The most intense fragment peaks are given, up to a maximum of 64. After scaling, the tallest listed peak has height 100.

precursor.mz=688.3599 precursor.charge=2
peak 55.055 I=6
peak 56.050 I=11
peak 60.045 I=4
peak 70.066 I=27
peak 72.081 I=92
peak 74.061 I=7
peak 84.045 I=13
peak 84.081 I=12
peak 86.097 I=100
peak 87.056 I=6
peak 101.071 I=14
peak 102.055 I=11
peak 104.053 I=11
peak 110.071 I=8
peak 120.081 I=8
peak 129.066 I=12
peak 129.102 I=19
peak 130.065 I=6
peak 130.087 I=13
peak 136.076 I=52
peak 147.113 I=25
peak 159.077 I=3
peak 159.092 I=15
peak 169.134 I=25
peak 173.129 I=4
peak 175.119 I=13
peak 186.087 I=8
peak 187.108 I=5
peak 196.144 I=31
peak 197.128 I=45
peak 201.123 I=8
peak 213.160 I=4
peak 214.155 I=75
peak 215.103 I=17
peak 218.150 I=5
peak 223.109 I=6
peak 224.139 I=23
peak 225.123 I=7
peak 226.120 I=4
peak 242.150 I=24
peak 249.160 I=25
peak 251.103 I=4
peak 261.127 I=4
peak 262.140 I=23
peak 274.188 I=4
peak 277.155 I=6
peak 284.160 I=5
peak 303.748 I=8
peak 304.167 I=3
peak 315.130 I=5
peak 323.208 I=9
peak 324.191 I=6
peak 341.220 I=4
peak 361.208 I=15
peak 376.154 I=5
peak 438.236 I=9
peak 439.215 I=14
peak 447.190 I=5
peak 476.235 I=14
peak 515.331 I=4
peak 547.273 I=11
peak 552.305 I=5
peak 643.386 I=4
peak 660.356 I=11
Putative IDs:
- QIVDLM(+15.99)LADVDK - 0.99
Theoretical neutral mass: 1374.7065 Da; Mass error: -0.9 ppm; Intensity explained: 60%; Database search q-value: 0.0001; Protein match: ATP-binding subunit ClpA (ClpA) (FTRO_0080070, A0A3F3H4L1); Protein's organism: Fructobacillus tropaeoli; Precursor neutral mass: 1374.705 Da; Order taken from the database: Q1-I2, D4-M6
Fragment annotation: 72.081 immonium V; 84.045 immonium Q-17; 84.081 immonium K-17; 86.097 immonium L/I; 101.071 a1; 104.053 immonium M; 129.102 y1-18; 130.087 y1-17; 147.113 y1; 187.108 internal-VD-28; 213.160 internal-IV; 214.155 a2; 215.103 internal-VD; 224.139 b2-18; 225.123 b2-17; 242.150 b2; 261.127 internal-LM(+15.99); 262.140 y2; 323.208 b3-18; 324.191 b3-17; 341.220 b3; 361.208 y3; 376.154 internal-DLM(+15.99); 438.236 b4-18; 439.215 b4-17; 447.190 internal-M(+15.99)LAD; 476.235 y4; 547.273 y5; 552.305 b5-17; 660.356 y6

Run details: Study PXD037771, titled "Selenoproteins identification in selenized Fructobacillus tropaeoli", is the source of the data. The analysed material came from Fructobacillus tropaeoli. Conditions of this sample: strain: CRL 2034; material: cell-free extract; medium: MRSf; time: 24 h growth; extract: size-exclusion chromatography selenium peak fraction, trypsin digest. The digesting enzyme was trypsin. Recorded with HCD fragmentation (instrument: Q Exactive HF).